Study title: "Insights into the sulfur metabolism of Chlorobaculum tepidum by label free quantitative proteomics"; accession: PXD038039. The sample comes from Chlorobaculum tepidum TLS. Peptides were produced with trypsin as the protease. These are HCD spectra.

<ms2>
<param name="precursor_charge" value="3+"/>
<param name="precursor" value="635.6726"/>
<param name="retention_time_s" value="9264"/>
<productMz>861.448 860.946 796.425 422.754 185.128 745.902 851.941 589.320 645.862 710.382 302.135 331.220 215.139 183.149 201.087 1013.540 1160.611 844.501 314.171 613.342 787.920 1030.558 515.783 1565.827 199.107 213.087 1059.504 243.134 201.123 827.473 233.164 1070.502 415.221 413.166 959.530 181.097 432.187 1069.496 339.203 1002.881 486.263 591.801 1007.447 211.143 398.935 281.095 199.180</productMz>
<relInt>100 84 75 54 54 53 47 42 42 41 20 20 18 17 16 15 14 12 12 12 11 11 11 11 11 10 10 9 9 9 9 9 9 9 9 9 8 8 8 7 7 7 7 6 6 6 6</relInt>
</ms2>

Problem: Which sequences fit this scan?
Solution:
* ALETAEIFADTLGIERR | 0.99

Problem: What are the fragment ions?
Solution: 861.448: y15(2+) 13C, 860.946: y15(2+), 796.425: y14(2+), 422.754: y7(2+), 185.128: b2, 745.902: y13(2+), 851.941: y15-H2O(2+), 589.320: y10(2+), 645.862: y11(2+), 710.382: y12(2+), 302.135: ETA internal, 331.220: y2, 215.139: TL internal, 201.087: AE internal, 1013.540: y9-NH3, 1160.611: y10-NH3, 844.501: y7, 314.171: b3, 613.342: y5-NH3, 787.920: y14-NH3(2+), 1030.558: y9, 515.783: y9(2+), 243.134: LE internal, 827.473: y7-NH3, 415.221: b4, 959.530: y8

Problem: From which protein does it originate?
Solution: Phosphohistidine phosphatase SixA (sixA, Q8KG77), residues 59 to 75.

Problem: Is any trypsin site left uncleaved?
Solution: n = 1; after R16.

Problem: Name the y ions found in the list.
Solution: y2, y7, y8, y9, y10, y11, y12, y13, y14 and y15.